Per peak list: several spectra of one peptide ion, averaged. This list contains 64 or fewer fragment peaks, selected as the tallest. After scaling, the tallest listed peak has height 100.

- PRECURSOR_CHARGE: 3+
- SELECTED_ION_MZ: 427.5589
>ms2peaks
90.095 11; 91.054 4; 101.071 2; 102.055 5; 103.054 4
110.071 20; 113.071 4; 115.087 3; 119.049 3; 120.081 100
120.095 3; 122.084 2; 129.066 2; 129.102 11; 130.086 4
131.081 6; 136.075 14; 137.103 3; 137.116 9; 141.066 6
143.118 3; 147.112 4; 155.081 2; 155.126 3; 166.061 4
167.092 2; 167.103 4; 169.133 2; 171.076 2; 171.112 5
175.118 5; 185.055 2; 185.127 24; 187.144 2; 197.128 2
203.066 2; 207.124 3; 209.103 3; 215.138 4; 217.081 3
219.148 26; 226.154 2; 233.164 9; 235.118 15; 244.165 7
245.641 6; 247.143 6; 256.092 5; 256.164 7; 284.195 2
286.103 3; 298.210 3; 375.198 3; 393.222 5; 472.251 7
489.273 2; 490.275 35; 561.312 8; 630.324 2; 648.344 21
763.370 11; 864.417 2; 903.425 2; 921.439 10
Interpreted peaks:
imm(H)	110.07
imm(F)	120.08
LG-CO internal	143.12
LG internal	171.11
DS-H2O internal	185.06
y1	185.13
DS internal	203.07
PH-CO internal	207.12
HA internal	209.10
TD internal	217.08
a2	219.15
PH internal	235.12
y4(2+)	245.64
b2	247.14
y2	256.16
y3	393.22
y4	490.28
y5	561.31
y6	648.34
y7	763.37
y8	864.42
y9-H2O	903.43
y9	921.44
Suggested sequence: VFLGTDSAPHAR[Label:13C(6)15N(4)]
Confidence in the match: secure, 99%
PTMs: a heavy SILAC label on R12; Formula: C50[13C]6H87N13[15N]4O17; Calculated mass: 1279.6549 Da; Organism: Escherichia coli; Order not fixed by the main ion series: V1-F2

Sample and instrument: Sample organism: Escherichia coli. Precursors were fragmented using HCD.